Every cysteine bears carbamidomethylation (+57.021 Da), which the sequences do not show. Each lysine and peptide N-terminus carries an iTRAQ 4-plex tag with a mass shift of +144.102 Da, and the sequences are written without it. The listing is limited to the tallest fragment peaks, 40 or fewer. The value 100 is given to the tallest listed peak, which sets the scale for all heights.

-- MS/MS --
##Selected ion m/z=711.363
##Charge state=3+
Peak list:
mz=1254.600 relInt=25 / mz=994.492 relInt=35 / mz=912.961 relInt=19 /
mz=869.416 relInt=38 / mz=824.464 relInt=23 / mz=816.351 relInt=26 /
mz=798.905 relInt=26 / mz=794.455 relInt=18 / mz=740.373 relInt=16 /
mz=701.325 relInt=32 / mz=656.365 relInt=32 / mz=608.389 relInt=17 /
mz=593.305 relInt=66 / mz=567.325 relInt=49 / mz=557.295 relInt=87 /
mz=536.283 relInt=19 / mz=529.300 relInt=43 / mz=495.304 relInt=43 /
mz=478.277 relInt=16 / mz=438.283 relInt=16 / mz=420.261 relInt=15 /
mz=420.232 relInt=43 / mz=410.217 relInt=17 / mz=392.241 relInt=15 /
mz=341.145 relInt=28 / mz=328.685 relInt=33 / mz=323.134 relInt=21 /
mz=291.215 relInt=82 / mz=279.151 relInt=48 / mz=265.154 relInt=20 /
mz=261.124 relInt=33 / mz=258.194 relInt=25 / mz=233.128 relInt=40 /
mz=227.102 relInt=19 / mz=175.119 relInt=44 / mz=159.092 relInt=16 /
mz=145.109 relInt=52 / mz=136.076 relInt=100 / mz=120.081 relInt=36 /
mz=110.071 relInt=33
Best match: YLDSVRPLLDDEAYYR (probable, 90%)
Mods: only the fixed ones
Molecular formula: C94[13C]3H146N23[15N]O30
Matched intensity: 25%
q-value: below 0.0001
Protein's organism: Mus musculus
Assigned peaks: 136.076 immonium Y, 145.109 intact tag, 175.119 y1, 536.283 b3, 701.325 y5, 798.905 y13^2, 816.351 y6, 912.961 y15^2, 1254.600 y10

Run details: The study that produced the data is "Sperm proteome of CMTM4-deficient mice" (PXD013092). Material from Mus musculus was analysed. The sample: material: sperm; itraq mix: Cmtm4 knockout and wild type. The enzyme used for digestion was trypsin. Analysis was carried out on Q Exactive.